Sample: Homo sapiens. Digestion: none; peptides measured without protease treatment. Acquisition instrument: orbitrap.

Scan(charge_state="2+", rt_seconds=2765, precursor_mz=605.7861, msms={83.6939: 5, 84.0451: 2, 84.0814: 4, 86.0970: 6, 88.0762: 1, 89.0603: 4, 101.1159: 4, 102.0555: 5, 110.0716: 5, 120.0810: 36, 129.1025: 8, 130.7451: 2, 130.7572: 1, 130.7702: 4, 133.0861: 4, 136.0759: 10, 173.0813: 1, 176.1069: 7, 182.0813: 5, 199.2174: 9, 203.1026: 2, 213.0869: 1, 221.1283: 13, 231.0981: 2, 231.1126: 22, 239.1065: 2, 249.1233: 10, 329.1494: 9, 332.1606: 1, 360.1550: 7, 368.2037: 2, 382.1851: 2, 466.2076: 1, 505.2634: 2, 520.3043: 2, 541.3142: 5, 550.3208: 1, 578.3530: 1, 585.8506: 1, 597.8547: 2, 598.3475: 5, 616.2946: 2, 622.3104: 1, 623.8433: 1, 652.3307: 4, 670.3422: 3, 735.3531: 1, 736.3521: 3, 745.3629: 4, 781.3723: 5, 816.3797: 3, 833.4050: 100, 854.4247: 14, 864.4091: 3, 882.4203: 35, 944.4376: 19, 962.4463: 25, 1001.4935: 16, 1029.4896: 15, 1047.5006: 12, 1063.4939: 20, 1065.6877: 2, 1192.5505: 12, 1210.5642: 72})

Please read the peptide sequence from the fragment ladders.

In neutral form, the 2+ precursor at m/z 605.7861 has a mass of 1209.558 Da.

y ions, from the C-terminus, starting at water plus a proton (19.018):
y1 182.0813: +163.0635 = Y
y2 329.1494: +147.0681 = F
y3 466.2076: +137.0582 = H
y4 622.3104: +156.1028 = R
y5 736.3521: +114.0417 = N
y6 833.4050: +97.0529 = P
y7 962.4463: +129.0413 = E
y8 1063.4939: +101.0476 = T
Beyond the last y ion, up to the whole peptide (MH+): 147.07 = F

Reading from the N-terminal end, the b series starts at a proton (1.007):
b2 249.1233: +248.1160 = a gap (could be F + T, in either order)
b? 745.3629: +496.2396 = a gap of unknown composition
b? 882.4203: +137.0574 = H
b? 1029.4896: +147.0693 = F
Gap from the last b ion to MH+ - H2O: 163.06 = Y

Peptide: FTEPNRHFY | calculated mass: 1209.557 Da.

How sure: very strong
Ions assigned: y1 at 182.0813, y2 at 329.1494, y3 at 466.2076, y4 at 622.3104, y5 at 736.3521, y6 at 833.4050, y7 at 962.4463, y8 at 1063.4939, b2 at 249.1233, b6 at 745.3629, b7 at 882.4203, b8 at 1029.4896, y6-NH3 at 816.3797, y7-H2O at 944.4376, b2-H2O at 231.1126, b3-H2O at 360.1550, b7-H2O at 864.4091, a2 at 221.1283, a7 at 854.4247, a8 at 1001.4935, p at 1210.5642, internal TE-CO at 203.1026, internal TE-H2O at 213.0869, internal TE at 231.0981, internal PNR at 368.2037, internal PNRH at 505.2634, internal PNRHF at 652.3307, imm E-H2O at 84.0451, imm E at 102.0555, imm H at 110.0716, imm F at 120.0810, imm Y at 136.0759